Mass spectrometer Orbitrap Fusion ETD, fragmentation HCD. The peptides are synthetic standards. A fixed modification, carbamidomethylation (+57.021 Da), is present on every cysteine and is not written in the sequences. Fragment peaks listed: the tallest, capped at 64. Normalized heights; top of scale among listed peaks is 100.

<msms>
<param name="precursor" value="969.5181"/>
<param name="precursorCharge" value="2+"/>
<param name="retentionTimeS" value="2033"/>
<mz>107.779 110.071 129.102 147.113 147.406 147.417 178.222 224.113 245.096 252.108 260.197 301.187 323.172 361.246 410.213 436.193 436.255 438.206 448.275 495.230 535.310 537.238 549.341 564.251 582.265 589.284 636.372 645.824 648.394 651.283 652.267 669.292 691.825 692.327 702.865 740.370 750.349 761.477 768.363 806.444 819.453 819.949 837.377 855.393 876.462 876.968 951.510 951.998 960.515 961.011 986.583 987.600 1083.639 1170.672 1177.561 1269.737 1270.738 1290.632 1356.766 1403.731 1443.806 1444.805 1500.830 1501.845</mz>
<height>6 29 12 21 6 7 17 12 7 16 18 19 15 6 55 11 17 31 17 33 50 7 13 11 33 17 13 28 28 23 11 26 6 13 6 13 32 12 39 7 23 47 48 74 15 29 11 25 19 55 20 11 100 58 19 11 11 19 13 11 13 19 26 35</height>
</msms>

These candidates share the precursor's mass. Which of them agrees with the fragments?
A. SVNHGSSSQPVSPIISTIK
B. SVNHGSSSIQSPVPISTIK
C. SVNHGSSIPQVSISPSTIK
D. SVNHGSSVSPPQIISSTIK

Option: D; peptide: SVNHGSSVSPPQIISSTIK. Matched b and y ion counts: 14 for A, 15 for B, 14 for C and 27 for D.

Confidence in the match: near certain
Fragment matches: y10 at 1083.639; b9 at 855.393; y11 at 1170.672; a4 at 410.213; precursor-17^2 at 961.011; y5 at 535.310; b9-18 at 837.377; b8 at 768.363; y15 iso1 at 1501.845; b5 at 495.230; b6 at 582.265; b8-18 at 750.349; b4 at 438.206; y17^2 iso1 at 876.968; imm H at 110.071; y6 at 648.394; b13^2 at 645.824; b7 at 669.292; y15 at 1500.830; y16^2 at 819.453; b7-18 at 651.283; y1 at 147.113; y9 at 986.583; b12 at 1177.561; y14 iso1 at 1444.805; b13 at 1290.632; precursor-18^2 at 960.515; y2 at 260.197; b12^2 at 589.284; y4 at 448.275; int PPQI at 436.255; int NH at 252.108; y17^2 at 876.462; int PPQ at 323.172; int PPQIIS at 636.372; y13 at 1356.766; a8 at 740.370; y14 at 1443.806; int PPQII at 549.341; y1-18 at 129.102; int NH-28 at 224.113; y7 at 761.477; y12 iso1 at 1270.738; y9 iso1 at 987.600; b14 at 1403.731; b7-17 at 652.267; y12 at 1269.737; b6-18 at 564.251; y3 at 361.246